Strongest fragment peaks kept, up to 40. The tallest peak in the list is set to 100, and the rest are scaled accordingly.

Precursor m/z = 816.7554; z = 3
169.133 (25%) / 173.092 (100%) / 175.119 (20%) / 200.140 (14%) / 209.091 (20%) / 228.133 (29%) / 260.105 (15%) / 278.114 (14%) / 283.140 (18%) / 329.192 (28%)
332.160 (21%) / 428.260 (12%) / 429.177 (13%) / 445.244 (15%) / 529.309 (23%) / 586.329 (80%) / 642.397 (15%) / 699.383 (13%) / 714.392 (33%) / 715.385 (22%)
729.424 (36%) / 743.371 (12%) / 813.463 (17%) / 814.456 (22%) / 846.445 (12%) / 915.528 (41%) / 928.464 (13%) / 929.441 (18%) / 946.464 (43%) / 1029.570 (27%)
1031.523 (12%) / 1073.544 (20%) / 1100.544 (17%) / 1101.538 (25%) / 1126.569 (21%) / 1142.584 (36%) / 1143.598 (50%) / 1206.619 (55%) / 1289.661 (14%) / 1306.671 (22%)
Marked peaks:
y1: 175.119
int. YN: 278.114
int. AGGP: 283.140
y3: 329.192
b3: 332.160
y4: 428.260
b4: 445.244
y5: 529.309
y6: 642.397
y7: 729.424
b7-H2O: 743.371
y9: 915.528
b10-NH3: 929.441
b10: 946.464
y10: 1029.570
b12: 1142.584
y11: 1143.598
y12-NH3: 1289.661
y12: 1306.671
Proposed sequence: SPFLTTNAGGPVYNNVSSLTVGPR 99%
Theoretical neutral mass: 2447.2445 Da | Backbone bonds with an ion: 13 of 23 | Observed mass: 2447.244 Da | Peptide ends: one end was not made by the enzyme

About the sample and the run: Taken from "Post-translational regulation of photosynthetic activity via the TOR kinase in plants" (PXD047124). Organism(s): Nicotiana benthamiana. Experimental condition: material: leaf; treatment: vehicle (DMSO). The proteins were cleaved with trypsin. MS2 spectra: HCD, acquired on Q Exactive.